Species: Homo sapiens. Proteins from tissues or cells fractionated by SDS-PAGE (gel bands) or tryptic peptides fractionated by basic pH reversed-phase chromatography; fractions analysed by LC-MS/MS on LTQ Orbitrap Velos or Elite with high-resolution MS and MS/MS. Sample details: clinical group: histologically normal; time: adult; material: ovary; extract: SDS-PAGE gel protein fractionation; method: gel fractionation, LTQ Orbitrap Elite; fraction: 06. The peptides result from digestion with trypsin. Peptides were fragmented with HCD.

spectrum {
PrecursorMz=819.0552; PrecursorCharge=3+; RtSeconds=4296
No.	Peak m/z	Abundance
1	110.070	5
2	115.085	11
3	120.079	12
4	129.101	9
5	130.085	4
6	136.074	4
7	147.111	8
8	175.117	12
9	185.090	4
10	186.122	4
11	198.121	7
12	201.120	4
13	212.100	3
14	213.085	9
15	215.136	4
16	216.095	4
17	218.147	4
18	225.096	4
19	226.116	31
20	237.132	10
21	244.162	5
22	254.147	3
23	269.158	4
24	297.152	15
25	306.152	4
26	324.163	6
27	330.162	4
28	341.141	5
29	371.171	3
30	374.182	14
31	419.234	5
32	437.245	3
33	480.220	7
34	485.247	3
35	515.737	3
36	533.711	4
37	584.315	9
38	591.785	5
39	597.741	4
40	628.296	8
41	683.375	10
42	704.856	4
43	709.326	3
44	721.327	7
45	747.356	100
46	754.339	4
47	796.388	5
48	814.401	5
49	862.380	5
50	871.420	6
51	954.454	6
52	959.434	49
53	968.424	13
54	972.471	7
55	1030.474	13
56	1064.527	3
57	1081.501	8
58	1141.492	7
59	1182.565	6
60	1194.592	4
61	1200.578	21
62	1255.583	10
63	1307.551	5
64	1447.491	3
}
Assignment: VHSLFTEGTLDPQAPDPC[Carbamidomethyl]LMAR
P(correct): 0.90
Mods: carbamidomethylation on C18
Monoisotopic mass: 2454.1672 Da
Bonds covered: 13 of 21
Source protein: Inactive serine/threonine-protein kinase TEX14 (TEX14, Q8IWB6)
Protein's organism: Homo sapiens
Observed mass: 2454.144 Da
Peak labels:
y6: 747.356
y8: 959.434
int PQ: 226.116
b11: 1200.578
int PQA: 297.152
y6^2: 374.182
y9: 1030.474
immonium F: 120.079
y1: 175.117
y11: 1255.583
b2: 237.132
b5: 584.315
int DP: 213.085
y11^2: 628.296
y8^2: 480.220
int PQ-CO: 198.121
b9: 972.471
y10-NH3: 1141.492
b3: 324.163
b9-H2O: 954.454
b11-H2O: 1182.565
b8: 871.420
b4-H2O: 419.234
b7: 814.401
int DPQ: 341.141
immonium H: 110.070
y7: 862.380
b7-H2O: 796.388
b11-H2O^2: 591.785
int DP-CO: 185.090
int TL: 215.136
int TLD: 330.162
int SL: 201.120
b3-H2O: 306.152
int HS: 225.096
int HSLF: 485.247
b4: 437.245
y9^2: 515.737
int PC[Carbamidomethyl]L: 371.171